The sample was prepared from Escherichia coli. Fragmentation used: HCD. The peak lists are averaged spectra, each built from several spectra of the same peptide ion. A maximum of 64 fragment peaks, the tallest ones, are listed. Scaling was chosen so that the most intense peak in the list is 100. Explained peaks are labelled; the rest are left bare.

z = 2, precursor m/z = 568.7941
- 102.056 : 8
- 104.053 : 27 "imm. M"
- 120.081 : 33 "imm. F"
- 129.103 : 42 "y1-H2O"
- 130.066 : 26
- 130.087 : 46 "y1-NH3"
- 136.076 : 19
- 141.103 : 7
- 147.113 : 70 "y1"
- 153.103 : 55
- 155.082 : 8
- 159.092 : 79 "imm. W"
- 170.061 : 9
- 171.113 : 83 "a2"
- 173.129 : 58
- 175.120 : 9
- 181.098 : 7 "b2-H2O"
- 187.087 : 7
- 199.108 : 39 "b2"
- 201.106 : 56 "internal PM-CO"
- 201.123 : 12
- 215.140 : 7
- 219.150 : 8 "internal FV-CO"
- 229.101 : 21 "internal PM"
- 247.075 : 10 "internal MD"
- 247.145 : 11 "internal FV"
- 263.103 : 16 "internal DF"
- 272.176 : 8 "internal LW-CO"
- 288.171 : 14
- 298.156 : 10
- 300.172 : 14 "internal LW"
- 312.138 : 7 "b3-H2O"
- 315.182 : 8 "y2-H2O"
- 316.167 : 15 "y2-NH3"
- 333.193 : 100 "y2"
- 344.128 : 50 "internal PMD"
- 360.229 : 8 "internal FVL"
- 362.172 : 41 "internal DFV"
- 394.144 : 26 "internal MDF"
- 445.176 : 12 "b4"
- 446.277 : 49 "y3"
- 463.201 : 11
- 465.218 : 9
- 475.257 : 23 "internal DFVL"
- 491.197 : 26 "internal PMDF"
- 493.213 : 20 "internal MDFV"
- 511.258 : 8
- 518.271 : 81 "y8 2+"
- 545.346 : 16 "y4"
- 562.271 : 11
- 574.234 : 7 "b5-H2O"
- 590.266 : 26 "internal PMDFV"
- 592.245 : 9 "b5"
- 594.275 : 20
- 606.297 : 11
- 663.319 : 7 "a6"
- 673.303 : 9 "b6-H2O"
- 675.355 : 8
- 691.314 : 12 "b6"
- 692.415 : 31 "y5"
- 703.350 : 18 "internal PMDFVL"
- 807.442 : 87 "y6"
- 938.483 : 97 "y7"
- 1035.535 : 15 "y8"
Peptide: TPMDFVLWK 99%
PTMs: none; Elemental formula: C55H81N11O13S; Calculated mass: 1135.5736 Da; Residues whose order the peaks leave open: none